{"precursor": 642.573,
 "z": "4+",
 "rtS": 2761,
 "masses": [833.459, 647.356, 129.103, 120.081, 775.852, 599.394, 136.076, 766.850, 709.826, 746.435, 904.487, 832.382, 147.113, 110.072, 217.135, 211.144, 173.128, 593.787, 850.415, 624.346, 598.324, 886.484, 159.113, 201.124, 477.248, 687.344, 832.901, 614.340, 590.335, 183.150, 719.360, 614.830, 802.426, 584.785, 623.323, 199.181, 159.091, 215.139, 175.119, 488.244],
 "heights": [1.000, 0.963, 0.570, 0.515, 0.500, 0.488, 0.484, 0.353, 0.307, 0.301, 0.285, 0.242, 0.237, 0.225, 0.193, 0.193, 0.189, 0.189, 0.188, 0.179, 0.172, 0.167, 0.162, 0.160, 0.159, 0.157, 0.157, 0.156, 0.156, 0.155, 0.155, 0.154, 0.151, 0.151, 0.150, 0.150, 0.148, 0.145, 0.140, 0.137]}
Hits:
  TMHKDVMLETYSNLASVGLC[+57.0215]VAK (0.90)
Modifications: carbamidomethylation on C20; Order not fixed by the main ion series: T1-T10, Y11-N13, V21-A22
Annotation:
- immonium H, 110.072
- y1-H2O, 129.103
- immonium Y, 136.076
- y1, 147.113
- y3^2, 159.113
- y2-NH3, 201.124
- y4, 477.248
- b10-H2O^2, 584.785
- y5, 590.335
- b10^2, 593.787
- y6, 647.356
- b12-H2O^2, 709.826
- y7, 746.435
- b13-H2O^2, 766.850
- b13^2, 775.852
- b14^2, 832.382
- y8, 833.459
- y9-H2O, 886.484
- y9, 904.487

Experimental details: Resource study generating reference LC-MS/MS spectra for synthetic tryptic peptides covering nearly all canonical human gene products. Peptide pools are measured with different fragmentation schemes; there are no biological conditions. Recorded for this sample: run type: standard. Ion dissociation was performed by HCD. Sample: chemically synthesised peptides.